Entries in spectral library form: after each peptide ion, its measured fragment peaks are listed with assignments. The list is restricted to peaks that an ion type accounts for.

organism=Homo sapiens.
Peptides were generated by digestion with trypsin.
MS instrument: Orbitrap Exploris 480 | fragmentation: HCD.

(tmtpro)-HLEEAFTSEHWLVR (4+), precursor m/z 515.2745
-----
110.0714[9347] [Imm-H]
120.0808[4920] [Imm-F]
159.0919[1255] [Imm-W]
175.1192[2524] [y1]
201.0872[521] [int EA]
215.1390[529] [int LE-CO]
221.1284[359] [int FT-CO]
221.6400[1919] [b1²⁺]
231.0979[816] [int EE-CO]
241.0824[494] [int EE-H2O]
243.1345[1129] [int LE]
249.1237[479] [int FT]
257.1615[523] [y2-NH3]
259.0921[560] [int EE]
274.1882[983] [y2]
278.1832[1151] [b2²⁺]
305.2146[2407] [whole tag]
324.1463[476] [int HW]
330.1284[494] [int EEA]
342.7045[2394] [b3²⁺]
354.1405[371] [int SEH]
355.7083[1039] [y5²⁺]
387.2720[2633] [y3]
398.2216[503] [b4-H2O²⁺]
407.2245[3573] [b4²⁺]
414.2782[2610] [a1]
442.2735[10000] [b1]
442.7437[3671] [b5²⁺]
463.7455[745] [y7²⁺]
555.3579[971] [b2]
557.7979[643] [b7-H2O²⁺]
573.3503[5634] [y4]
684.3974[591] [b3]
710.4099[3050] [y5]
813.4369[352] [b4]
839.4543[1353] [y6]
884.4843[656] [b5]
926.4849[2056] [y7]
1009.5222[492] [y8-H2O]
1027.5283[1759] [y8]
1174.6057[793] [y9]
-----
Probability: 0.99